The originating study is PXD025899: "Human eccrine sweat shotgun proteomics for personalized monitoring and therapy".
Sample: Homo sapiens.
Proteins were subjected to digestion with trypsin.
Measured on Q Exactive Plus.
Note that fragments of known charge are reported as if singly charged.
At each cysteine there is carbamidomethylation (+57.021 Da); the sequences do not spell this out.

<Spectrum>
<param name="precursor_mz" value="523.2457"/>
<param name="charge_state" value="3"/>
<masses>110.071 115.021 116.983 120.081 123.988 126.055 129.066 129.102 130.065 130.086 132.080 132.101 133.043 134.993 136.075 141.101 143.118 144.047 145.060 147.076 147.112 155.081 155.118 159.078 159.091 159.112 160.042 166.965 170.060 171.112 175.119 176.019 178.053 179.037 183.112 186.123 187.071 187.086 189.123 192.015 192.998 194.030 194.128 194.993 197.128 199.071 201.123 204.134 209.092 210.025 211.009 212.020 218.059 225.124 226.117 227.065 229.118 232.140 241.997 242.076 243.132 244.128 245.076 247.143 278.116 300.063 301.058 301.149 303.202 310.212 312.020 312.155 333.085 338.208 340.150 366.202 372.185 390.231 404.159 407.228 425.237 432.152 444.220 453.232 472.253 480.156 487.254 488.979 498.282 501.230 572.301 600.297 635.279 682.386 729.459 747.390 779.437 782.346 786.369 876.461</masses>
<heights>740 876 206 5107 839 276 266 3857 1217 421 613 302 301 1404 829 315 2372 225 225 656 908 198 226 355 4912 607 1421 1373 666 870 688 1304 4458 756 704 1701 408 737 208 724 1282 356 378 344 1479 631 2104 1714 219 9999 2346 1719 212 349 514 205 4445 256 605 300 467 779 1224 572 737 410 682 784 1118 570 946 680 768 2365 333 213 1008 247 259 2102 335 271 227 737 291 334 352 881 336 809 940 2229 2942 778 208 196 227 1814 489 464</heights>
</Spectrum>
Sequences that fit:
#1 KDGEAVWFGCDVGK - near certain, 99%
Formula: C69H102N18O22S | Monoisotopic mass: 1566.7137 Da | Matched intensity: 31% | Backbone bonds with an ion: 9 of 13 | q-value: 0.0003 | Protein match: Bleomycin hydrolase (BLMH, Q13867) | Location: 317-330 | Observed mass: 1566.715 Da | Specificity: one end was not made by the enzyme
Ion assignments:
| m/z | ion |
|---|---|
| 120.081 | immonium F |
| 129.102 | y1-H2O |
| 130.086 | y1-NH3 |
| 133.043 | immonium C(cam) |
| 147.112 | y1 |
| 159.091 | immonium W |
| 186.123 | y2-H2O |
| 204.134 | y2 |
| 226.117 | b2-H2O |
| 244.128 | b2 |
| 301.149 | b3 |
| 303.202 | y3 |
| 333.085 | int. GCD |
| 432.152 | int. GCDV |
| 480.156 | int. FGCD |
| 501.230 | b5 |
| 572.301 | a6 |
| 600.297 | b6 |
| 635.279 | y6 |
| 782.346 | y7 |
| 786.369 | b7 |